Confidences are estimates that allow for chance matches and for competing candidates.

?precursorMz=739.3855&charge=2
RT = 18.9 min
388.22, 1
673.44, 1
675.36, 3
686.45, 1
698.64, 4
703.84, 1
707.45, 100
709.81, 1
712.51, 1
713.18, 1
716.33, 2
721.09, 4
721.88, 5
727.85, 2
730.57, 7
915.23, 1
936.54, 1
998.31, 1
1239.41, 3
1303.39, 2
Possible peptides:
1. [+229.1629]-SVM[+15.9949]AQQANIDR (probable, 90%)
Modifications: a TMT 6/10/11-plex tag on the N-terminus and oxidation on M3
Elemental formula: C57[13C]4H105N18[15N]O21S
Theoretical neutral mass: 1476.7558 Da
Bond coverage: 1 of 10
Source protein: Nonsense-mediated mRNA decay factor SMG7 (SMG7, Q92540)
Explained peaks:
1303.39 b10

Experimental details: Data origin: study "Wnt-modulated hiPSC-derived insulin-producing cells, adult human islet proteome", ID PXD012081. The sample material stems from Homo sapiens. Recorded for this sample: run type: fraction series; material: hiPSC-derived pancreatic endocrine cells and adult pancreatic islets (mixed in TMT pool); extract: basic pH reversed-phase peptide fraction. Proteolysis: trypsin. Fragmentation: CID; instrument: Orbitrap Fusion. Fragment tolerance: 0.5 m/z.